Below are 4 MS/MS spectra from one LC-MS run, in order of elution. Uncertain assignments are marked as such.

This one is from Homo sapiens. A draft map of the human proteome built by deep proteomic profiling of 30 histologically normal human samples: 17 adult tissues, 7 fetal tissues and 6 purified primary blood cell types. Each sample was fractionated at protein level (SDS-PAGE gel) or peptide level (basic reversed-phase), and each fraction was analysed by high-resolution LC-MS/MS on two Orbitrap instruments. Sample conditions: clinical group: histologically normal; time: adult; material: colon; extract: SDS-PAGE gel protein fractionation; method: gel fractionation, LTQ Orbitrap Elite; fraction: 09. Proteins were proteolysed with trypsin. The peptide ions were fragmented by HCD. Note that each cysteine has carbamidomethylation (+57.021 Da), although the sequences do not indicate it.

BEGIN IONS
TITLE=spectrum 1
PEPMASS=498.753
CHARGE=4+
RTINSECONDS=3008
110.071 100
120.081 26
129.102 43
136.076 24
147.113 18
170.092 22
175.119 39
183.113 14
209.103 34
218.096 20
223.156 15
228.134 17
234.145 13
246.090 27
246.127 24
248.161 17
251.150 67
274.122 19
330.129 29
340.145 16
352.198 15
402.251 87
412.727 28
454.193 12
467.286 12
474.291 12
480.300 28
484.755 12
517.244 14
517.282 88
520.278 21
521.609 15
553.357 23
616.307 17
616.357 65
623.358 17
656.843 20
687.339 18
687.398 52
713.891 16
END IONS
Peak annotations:
175.119: y1
402.251: y4
517.282: y5
616.357: y6
687.398: y7
412.727: y8(2+)
484.755: y10(2+)
520.278: y11(2+)
656.843: y13(2+)
521.609: y15(3+)
228.134: b2
454.193: internal NMAH
110.071: imm(H)
Candidate peptides:
- INMAHLCIAGSHAVN(+0.98)GVAR 0.90
Molecular formula: C83H138N28O25S2
Bond coverage: 11 of 18
Order taken from the database: I1-N2, M3-A4, H5-L6, C7-I8, G10-S11, G16-A18

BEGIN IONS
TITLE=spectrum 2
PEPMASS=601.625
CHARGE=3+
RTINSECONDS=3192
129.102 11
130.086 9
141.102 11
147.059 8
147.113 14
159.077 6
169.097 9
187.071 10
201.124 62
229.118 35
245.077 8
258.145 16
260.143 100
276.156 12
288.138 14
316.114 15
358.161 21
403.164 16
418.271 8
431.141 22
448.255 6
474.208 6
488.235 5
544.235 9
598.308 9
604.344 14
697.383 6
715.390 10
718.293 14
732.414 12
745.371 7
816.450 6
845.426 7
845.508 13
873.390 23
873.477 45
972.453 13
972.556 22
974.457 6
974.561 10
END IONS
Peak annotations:
147.113: y1
276.156: y2
488.235: y4
288.138: b2
403.164: b3
129.102: y1-H2O
130.086: y1-NH3
258.145: y2-H2O
147.059: a1
260.143: a2
316.114: internal DAE
358.161: internal EDI
431.141: internal DAED
Candidate peptides:
- (+43.01)-MLDAEDIVGTARPDEK 0.90
Molecular formula: C74H123N21O29S
Bond coverage: 5 of 15
Order taken from the database: M1-L2, A4-R12, P13-D14

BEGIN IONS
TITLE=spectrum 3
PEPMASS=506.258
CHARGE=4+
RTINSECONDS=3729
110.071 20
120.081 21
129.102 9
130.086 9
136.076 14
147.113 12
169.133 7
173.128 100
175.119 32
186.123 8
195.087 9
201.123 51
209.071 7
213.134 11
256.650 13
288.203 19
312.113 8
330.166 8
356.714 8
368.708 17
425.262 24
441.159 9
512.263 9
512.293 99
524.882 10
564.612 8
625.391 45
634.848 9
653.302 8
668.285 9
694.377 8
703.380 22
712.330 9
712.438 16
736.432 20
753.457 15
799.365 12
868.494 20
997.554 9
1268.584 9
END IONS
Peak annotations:
175.119: y1
288.203: y2
425.262: y3
213.134: y3(2+)
512.293: y4
256.650: y4(2+)
368.708: y6-NH3(2+)
129.102: a1
330.166: internal SIE
110.071: imm(H)
Candidate peptides:
- (+43.01)-ISIEMHGTLEDQLSHLR 0.90
Molecular formula: C85H140N26O29S
Bond coverage: 4 of 16
Order taken from the database: I1-L13

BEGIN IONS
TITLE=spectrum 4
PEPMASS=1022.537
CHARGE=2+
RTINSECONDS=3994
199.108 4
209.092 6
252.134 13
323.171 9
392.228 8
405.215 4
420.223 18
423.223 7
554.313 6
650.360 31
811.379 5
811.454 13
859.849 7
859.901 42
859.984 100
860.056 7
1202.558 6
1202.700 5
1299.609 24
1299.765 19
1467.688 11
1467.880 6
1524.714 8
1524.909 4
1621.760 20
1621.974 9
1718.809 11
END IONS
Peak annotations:
554.313: y5
423.223: b4
209.092: b2-H2O
405.215: b4-H2O
199.108: a2
Candidate peptides:
- (+42.01)-SPVPPGPAPPLQFYPQGPR 0.60